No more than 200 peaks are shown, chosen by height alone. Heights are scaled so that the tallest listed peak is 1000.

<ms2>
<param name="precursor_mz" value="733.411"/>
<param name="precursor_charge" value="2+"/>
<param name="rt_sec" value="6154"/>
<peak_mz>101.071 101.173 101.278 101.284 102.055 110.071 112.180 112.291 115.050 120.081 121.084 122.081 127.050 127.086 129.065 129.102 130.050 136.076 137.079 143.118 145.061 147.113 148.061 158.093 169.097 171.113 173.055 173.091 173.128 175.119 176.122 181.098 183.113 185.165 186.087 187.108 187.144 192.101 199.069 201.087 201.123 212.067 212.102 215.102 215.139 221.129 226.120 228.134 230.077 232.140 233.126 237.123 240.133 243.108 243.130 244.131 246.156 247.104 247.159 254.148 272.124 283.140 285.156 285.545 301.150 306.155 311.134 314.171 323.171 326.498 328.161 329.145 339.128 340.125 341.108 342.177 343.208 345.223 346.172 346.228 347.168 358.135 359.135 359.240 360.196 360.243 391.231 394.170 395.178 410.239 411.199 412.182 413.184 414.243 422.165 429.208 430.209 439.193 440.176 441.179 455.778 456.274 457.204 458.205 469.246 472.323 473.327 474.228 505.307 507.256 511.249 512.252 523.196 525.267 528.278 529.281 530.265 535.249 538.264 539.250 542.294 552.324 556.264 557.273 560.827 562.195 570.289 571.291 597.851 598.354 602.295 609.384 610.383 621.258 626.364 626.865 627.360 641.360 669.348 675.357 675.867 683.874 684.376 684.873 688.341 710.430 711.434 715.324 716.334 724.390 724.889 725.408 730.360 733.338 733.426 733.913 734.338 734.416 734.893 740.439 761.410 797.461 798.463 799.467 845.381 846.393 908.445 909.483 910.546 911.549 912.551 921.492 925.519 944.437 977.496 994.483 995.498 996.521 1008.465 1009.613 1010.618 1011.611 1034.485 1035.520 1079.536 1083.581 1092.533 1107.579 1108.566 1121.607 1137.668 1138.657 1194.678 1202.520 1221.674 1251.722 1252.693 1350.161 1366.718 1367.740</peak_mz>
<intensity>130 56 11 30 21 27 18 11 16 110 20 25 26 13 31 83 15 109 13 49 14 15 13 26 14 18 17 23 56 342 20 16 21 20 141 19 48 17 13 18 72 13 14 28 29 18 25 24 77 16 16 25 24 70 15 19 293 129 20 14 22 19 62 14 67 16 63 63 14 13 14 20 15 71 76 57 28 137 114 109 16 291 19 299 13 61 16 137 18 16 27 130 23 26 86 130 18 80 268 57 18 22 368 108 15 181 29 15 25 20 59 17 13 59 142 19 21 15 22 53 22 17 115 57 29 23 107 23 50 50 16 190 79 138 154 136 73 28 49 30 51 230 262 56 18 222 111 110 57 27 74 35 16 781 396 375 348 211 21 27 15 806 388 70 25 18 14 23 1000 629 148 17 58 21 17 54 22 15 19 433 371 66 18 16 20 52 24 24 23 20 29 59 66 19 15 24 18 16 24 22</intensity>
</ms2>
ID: VNGGEVLSTHIIAR
P(correct): 99%
PTMs: none; Theoretical neutral mass: 1464.8049 Da; Bond coverage: 12 of 13; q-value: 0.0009
Labelled peaks: 102.06 -> imm E | 110.07 -> imm H | 115.05 -> internal GG | 158.09 -> y1-NH3 | 173.13 -> internal LS-CO | 175.12 -> y1 | 176.12 -> y1 isotope | 183.11 -> internal LS-H2O | 201.12 -> internal LS | 246.16 -> y2 | 247.16 -> y2 isotope | 311.13 -> b4-NH3 | 328.16 -> b4 | 358.14 -> internal NGGE | 359.14 -> internal NGGE isotope | 359.24 -> y3 | 360.24 -> y3 isotope | 429.21 -> a5 | 430.21 -> a5 isotope | 439.19 -> b5-H2O | 440.18 -> b5-NH3 | 441.18 -> b5-NH3 isotope | 455.78 -> y8++ | 457.20 -> b5 | 458.21 -> b5 isotope | 472.32 -> y4 | 473.33 -> y4 isotope | 505.31 -> y9++ | 538.26 -> b6-H2O | 539.25 -> b6-NH3 | 560.83 -> y10-H2O++ | 609.38 -> y5 | 610.38 -> y5 isotope | 675.36 -> y13-NH3++ | 683.87 -> y13++ | 684.38 -> y13++ isotope | 684.87 -> y13++ 2nd isotope | 710.43 -> y6 | 711.43 -> y6 isotope | 724.89 -> precursor-NH3++ | 797.46 -> y7 | 798.46 -> y7 isotope | 799.47 -> y7 2nd isotope | 910.55 -> y8 | 911.55 -> y8 isotope | 912.55 -> y8 2nd isotope | 1009.61 -> y9 | 1010.62 -> y9 isotope | 1107.58 -> b11 | 1138.66 -> y10 | 1252.69 -> y12

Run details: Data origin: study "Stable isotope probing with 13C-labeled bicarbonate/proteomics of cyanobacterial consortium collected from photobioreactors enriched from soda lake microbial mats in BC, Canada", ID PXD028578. The sample: organism: cyanobacterial consortium (Candidatus Phormidium alkaliphilum with heterotrophic bacteria); material: cell pellet; treatment: 13C-bicarbonate (2% 13C); setting: stirred photobioreactor, 16:8 h light:dark. Protein digestion was performed with trypsin. Spectra were recorded on Q Exactive using HCD fragmentation.